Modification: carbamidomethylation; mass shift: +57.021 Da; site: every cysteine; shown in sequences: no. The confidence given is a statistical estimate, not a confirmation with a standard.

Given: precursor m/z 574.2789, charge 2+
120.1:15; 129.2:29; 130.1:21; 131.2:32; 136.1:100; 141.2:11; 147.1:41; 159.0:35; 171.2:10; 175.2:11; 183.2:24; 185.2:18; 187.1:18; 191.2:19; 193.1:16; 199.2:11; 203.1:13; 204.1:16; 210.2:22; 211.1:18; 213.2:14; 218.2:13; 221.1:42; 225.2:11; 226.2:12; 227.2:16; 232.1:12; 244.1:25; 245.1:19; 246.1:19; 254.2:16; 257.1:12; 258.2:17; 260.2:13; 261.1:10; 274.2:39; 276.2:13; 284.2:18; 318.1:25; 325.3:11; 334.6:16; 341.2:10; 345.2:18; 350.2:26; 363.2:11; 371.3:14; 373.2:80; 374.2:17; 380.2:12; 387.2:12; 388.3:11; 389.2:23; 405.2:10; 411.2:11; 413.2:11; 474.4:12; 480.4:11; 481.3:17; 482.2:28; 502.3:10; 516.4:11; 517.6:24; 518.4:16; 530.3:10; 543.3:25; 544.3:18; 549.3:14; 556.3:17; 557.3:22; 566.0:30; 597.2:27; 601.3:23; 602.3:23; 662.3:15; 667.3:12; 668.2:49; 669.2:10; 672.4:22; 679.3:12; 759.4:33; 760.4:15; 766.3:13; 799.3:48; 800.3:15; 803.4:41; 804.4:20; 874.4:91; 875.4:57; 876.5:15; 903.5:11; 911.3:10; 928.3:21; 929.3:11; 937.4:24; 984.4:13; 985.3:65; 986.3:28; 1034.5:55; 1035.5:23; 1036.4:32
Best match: ICAMEGLPQ(deam)K - almost certain
PTMs: deamidation on Q9 | Molecular formula: C48H82N12O16S2 | Theoretical neutral mass: 1146.5413 Da | Matched intensity: 25% | Cleavages seen: 9 of 9 | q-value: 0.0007 | Protein: Afamin (AFM, P43652) | Location: 98-107
Fragment annotation: y1 147.1, b2 274.2, y2 276.2, b3 345.2, y3 373.2, y3 13C 374.2, y5 543.3, b6 662.3, y6 672.4, y7 803.4, y7 13C 804.4, y8 874.4, y8 13C 875.4, y9 1034.5, y9 13C 1035.5

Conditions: Organism of origin: Homo sapiens. Sample conditions: material: cerebrospinal fluid. Enzyme used for proteolysis: trypsin. Fragmentation by HCD; spectra measured on Orbitrap Fusion Lumos. The fragment scans are low resolution (about ±0.5 m/z).